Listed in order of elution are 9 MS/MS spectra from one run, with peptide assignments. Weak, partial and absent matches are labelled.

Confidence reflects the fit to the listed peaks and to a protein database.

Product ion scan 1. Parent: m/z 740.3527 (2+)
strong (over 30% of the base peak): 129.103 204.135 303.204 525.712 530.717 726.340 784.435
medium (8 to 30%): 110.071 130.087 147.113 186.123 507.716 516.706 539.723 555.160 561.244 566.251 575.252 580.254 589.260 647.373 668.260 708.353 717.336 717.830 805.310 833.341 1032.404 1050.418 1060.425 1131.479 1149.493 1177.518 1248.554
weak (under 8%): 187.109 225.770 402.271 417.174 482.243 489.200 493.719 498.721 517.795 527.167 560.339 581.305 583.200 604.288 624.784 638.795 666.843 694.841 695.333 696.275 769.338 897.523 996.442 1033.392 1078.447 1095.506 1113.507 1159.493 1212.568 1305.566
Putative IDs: {"M[+15.9949]SGGD[-18.0106]HIHSGTVVGK": "50%", "M[+15.9949]S[-18.0106]GGDHIHSGTVVGK": "35%"}
Explained peaks for the leading candidate: immonium H at 110.071 | y1-H2O at 129.103 | y1-NH3 at 130.087 | y1 at 147.113 | y2-H2O at 186.123 | y2-NH3 at 187.109 | y2 at 204.135 | y3 at 303.204 | y4 at 402.271 | b8^2 at 417.174 | b10^2 at 489.200 | y10^2 at 517.795 | b11-H2O^2 at 530.717 | b11^2 at 539.723 | y6 at 560.339 | b12-H2O^2 at 580.254 | b6 at 583.200 | b12^2 at 589.260 | b13^2 at 638.795 | y7 at 647.373 | y14^2 at 666.843 | b7 at 696.275 | b8-CH4SO at 769.338 | y8 at 784.435 | b8 at 833.341 | y9 at 897.523 | b11-H2O at 1060.425 | b11 at 1078.447 | b12-CH4SO at 1113.507 | b12-H2O at 1159.493 | b12 at 1177.518

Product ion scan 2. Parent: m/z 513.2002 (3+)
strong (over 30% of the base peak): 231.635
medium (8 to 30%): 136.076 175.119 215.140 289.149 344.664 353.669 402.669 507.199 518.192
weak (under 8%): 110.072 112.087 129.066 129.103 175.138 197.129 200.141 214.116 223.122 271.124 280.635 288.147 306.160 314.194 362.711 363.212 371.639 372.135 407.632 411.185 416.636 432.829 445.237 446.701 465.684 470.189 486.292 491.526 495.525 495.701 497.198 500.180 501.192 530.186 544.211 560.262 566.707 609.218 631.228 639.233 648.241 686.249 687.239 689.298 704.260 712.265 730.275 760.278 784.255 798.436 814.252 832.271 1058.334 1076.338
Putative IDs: {"EIYSDADEDMRR and a calcium ion in place of two protons (+37.947 Da), position not fixed by the fragments": "90%"}
Explained peaks: immonium R-NH3 at 112.087 | immonium Y at 136.076 | y1 at 175.119 | a2 at 215.140 | y3-NH3^2 at 223.122 | y3^2 at 231.635 | y4-NH3^2 at 280.635 | internal MR at 288.147 | y4^2 at 289.149 | y2-NH3 at 314.194 | y5-H2O^2 at 344.664 | y5^2 at 353.669 | y6-NH3^2 at 402.669 | y6^2 at 411.185 | y3-NH3 at 445.237 | y7^2 at 446.701 | y11^3 at 470.189 | precursor-H2O^3 at 507.199 | y4-NH3 at 560.262 | y9^2 at 566.707 | y10-H2O^2 at 639.233 | y10^2 at 648.241 | y5-NH3 at 689.298 | b7-H2O at 814.252 | b7 at 832.271 | b9-H2O at 1058.334 | b9 at 1076.338

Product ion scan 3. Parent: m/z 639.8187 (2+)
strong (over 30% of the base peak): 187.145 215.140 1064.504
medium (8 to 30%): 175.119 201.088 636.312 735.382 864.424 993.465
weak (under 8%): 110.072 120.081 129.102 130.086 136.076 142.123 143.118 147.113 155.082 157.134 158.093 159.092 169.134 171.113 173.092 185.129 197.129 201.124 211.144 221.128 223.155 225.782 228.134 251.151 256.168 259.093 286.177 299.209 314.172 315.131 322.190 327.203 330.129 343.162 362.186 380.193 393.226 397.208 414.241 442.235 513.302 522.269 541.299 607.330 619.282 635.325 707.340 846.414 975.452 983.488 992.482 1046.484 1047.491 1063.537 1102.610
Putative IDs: {"TLAEEVNQ[+0.9840]AFR": "95%"}
Explained intensity: 81% | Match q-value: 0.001
Explained peaks: immonium F at 120.081 | internal LA-CO at 157.134 | y1-NH3 at 158.093 | internal AE-CO at 173.092 | y1 at 175.119 | internal LA at 185.129 | a2 at 187.145 | b2-H2O at 197.129 | internal AE at 201.088 | b2 at 215.140 | internal EE at 259.093 | b3 at 286.177 | internal LAE at 314.172 | internal NQ[+0.9840]A at 315.131 | y2 at 322.190 | internal AEE at 330.129 | internal EVN at 343.162 | y3 at 393.226 | b4-H2O at 397.208 | y4 at 522.269 | y5-NH3 at 619.282 | y5 at 636.312 | y6 at 735.382 | y7-H2O at 846.414 | y7 at 864.424 | y8-H2O at 975.452 | y8 at 993.465 | y9-H2O at 1046.484 | y9 at 1064.504

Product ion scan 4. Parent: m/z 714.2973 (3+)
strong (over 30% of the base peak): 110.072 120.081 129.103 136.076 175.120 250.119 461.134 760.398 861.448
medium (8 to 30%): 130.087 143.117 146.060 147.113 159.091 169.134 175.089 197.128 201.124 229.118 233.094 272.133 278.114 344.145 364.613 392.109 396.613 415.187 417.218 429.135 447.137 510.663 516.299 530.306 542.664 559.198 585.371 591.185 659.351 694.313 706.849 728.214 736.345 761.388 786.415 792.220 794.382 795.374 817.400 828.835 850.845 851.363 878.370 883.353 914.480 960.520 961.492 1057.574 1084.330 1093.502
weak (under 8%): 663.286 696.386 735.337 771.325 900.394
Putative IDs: {"NYVDM[+15.9949]DEYPVTTELQNR plus a calcium ion in place of two protons (+37.947 Da), site not determined": "90%"}
Explained peaks: immonium Y at 136.076 | y1 at 175.120 | a2 at 250.119 | y2-NH3 at 272.133 | b2 at 278.114 | y3 at 417.218 | y4 at 530.306 | y5 at 659.351 | y6 at 760.398 | b6 at 792.220 | y7 at 861.448 | y8 at 960.520 | y9 at 1057.574 | b8 at 1084.330

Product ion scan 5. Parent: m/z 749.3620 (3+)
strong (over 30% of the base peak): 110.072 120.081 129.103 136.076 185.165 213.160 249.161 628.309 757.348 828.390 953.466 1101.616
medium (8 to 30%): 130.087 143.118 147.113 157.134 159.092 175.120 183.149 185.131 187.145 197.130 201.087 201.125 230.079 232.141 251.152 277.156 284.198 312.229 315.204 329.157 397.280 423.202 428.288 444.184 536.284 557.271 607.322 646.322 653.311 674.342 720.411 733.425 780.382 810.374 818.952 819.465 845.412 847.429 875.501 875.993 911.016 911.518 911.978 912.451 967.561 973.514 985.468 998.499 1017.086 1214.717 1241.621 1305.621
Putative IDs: {"LYM[+15.9949]EARPLEEGLAEAIDD[-18.0106]GR": "80%", "LYM[+15.9949]EARPLEEGLAEAID[-18.0106]DGR": "10%"}
Explained peaks for the leading candidate: immonium Y at 136.076 | y1 at 175.120 | y2 at 232.141 | a2 at 249.161 | b2 at 277.156 | y3 at 329.157 | y4 at 444.184 | y5 at 557.271 | y6 at 628.309 | b11^2 at 653.311 | y7 at 757.348 | b6 at 780.382 | y8-H2O at 810.374 | y8 at 828.390 | b15^2 at 845.412 | y16^2 at 847.429 | y18^2 at 985.468 | y10 at 998.499 | b11-CH4SO at 1241.621 | b11 at 1305.621

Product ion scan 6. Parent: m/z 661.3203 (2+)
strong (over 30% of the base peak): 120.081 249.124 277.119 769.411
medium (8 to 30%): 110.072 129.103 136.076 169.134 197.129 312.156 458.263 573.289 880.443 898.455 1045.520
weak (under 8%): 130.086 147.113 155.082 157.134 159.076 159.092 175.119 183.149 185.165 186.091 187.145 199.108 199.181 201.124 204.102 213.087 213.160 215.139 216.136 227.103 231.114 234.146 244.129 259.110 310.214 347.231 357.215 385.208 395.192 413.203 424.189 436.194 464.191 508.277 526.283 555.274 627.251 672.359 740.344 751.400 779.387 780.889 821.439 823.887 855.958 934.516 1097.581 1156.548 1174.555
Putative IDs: {"FEFEPVDTID[-18.0106]K": "90%"}
Explained intensity: 80% | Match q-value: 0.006
Explained peaks: immonium F at 120.081 | y1-H2O at 129.103 | y1-NH3 at 130.086 | y1 at 147.113 | internal PV-CO at 169.134 | internal TI-CO at 187.145 | internal PV at 197.129 | internal TI at 215.139 | y2-NH3 at 227.103 | y2 at 244.129 | a2 at 249.124 | b2-H2O at 259.110 | b2 at 277.119 | internal PVD at 312.156 | y3 at 357.215 | y7^2 at 385.208 | internal PVDT at 413.203 | b3 at 424.189 | y4 at 458.263 | y5-H2O at 555.274 | y5 at 573.289 | y6 at 672.359 | y7-H2O at 751.400 | y7 at 769.411 | y8-H2O at 880.443 | y8 at 898.455 | y9 at 1045.520 | y10-H2O at 1156.548 | y10 at 1174.555

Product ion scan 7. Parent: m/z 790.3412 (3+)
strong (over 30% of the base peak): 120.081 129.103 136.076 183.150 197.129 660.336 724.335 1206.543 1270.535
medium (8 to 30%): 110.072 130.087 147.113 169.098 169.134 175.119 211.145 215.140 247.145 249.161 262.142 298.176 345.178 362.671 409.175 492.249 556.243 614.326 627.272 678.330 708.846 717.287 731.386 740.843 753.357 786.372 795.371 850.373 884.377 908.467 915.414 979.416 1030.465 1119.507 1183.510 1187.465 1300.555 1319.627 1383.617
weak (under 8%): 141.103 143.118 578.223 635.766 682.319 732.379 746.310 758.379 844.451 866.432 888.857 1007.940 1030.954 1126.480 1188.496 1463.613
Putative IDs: {"KYDFDNTMGGFYIAPAFM[+15.9949]DK, carrying a sodium ion in place of a proton (+21.982 Da) at an undetermined site": "40%"}
Explained peaks: immonium F at 120.081 | y1-H2O at 129.103 | y1-NH3 at 130.087 | immonium Y at 136.076 | y1 at 147.113 | y2 at 262.142 | y3-CH4SO at 345.178 | y6^2 at 362.671 | y3 at 409.175 | y4-CH4SO at 492.249 | y4 at 556.243 | y5 at 627.272 | y6-CH4SO at 660.336 | y6 at 724.335 | y7 at 795.371 | y8 at 908.467

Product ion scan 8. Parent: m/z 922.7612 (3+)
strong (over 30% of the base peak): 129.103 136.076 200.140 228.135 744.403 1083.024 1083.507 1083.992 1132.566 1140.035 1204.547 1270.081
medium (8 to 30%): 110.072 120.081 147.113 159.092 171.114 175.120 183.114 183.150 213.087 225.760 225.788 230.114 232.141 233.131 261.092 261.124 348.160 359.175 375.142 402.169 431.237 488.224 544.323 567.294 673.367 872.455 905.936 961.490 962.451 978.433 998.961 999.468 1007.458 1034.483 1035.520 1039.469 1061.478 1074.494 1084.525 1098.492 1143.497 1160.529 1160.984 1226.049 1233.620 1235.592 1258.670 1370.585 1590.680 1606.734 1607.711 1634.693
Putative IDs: unidentified

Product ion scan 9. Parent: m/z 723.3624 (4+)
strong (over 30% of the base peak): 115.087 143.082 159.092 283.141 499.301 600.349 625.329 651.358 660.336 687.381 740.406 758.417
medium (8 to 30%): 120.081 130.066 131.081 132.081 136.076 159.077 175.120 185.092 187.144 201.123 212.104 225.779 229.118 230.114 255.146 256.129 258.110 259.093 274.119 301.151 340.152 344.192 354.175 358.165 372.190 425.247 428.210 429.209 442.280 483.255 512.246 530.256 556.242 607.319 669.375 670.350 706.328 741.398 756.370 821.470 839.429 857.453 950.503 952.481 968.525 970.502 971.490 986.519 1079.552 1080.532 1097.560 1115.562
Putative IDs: no confident match

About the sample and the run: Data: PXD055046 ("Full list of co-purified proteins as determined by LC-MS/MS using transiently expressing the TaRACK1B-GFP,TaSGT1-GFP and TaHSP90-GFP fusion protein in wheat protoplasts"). This one is from Triticum aestivum. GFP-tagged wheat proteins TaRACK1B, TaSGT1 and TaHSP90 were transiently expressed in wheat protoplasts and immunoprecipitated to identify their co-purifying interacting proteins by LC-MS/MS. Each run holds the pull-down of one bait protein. Sample conditions: material: protoplasts; genotype: transient expression of TaSGT1-GFP; treatment: bait TaSGT1-GFP; time: 16 h after transfection; extract: immunoprecipitation eluate. enzyme=trypsin. How were the ions fragmented? By HCD.